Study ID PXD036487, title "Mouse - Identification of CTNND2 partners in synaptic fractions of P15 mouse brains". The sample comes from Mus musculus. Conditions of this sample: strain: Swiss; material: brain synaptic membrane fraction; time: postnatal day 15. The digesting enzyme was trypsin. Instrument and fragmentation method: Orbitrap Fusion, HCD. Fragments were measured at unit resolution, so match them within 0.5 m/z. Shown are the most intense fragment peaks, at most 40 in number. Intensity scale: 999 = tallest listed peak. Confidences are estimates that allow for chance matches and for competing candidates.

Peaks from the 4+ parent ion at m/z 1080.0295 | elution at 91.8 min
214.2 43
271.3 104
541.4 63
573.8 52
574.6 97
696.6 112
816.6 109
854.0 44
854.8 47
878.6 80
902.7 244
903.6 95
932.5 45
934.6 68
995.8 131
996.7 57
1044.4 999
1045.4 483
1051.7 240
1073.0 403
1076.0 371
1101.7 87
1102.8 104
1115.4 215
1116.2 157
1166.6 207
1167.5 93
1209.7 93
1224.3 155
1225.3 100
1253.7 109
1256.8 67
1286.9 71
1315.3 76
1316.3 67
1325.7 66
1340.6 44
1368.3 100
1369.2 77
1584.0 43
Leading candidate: VNEDTMEPLRDSEGLCIPCQPGEPGLLVGQINQQDPLRR
How sure: probable
Mods: none; Chemical formula: C181H298N54O62S3; Precursor mass error: -2.3 ppm; Explained intensity: 37%; Cleavages seen: 9 of 38; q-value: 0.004; Observed mass: 4316.089 Da; Residues whose order the peaks leave open: V1-N2, E3-T5, M6-E13, G14-C19, G22-E23, G25-D35, P36-R39
Fragment ions: 541.4 [y4]; 271.3 [y4++]; 854.0 [y15++]; 902.7 [y16++]; 995.8 [y18++]; 1044.4 [y19++]; 696.6 [y19+++]; 934.6 [y26+++]; 1253.7 [y34+++]; 214.2 [b2]; 1051.7 [b19++]